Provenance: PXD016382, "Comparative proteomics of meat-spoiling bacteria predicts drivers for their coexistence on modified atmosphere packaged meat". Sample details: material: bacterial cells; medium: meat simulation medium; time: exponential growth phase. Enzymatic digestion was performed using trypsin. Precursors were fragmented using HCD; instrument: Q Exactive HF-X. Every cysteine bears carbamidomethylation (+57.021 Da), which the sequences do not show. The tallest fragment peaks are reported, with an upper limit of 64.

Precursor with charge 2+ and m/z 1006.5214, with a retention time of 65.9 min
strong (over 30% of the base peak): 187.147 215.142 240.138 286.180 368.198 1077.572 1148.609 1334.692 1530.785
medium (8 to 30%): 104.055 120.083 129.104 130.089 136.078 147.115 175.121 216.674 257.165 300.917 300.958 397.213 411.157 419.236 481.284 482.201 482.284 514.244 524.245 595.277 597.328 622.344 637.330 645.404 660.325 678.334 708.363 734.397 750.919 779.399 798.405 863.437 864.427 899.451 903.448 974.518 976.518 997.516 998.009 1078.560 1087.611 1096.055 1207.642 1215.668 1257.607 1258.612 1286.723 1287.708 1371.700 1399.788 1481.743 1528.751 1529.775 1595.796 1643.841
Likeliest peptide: TLAMNFWATIEHSLSYK
Conf.: very likely, 90%
Elemental formula: C93H138N22O26S | Calculated mass: 2010.9873 Da | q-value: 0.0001 | From protein: GTP diphosphokinase (relP, A0A1D2LK92) | Protein positions: 143-159 | Taxon: Brochothrix thermosphacta | Order taken from the database: T1-L2, S13-L14, S15-Y16
Ion assignments: imm(M) (104.055); imm(F) (120.083); y1-H2O (129.104); y1-NH3 (130.089); imm(Y) (136.078); y1 (147.115); a2 (187.147); b2 (215.142); b3 (286.180); y3 (397.213); b5-NH3 (514.244); y5 (597.328); b6-H2O (660.325); b6 (678.334); y6 (734.397); y13 2+ (798.405); y7 (863.437); b7 (864.427); y15 2+ (899.451); y8 (976.518); parent-H2O 2+ (997.516); parent-NH3 2+ (998.009); y9 (1077.572); y10 (1148.609); y11 (1334.692); y12 (1481.743); y13 (1595.796)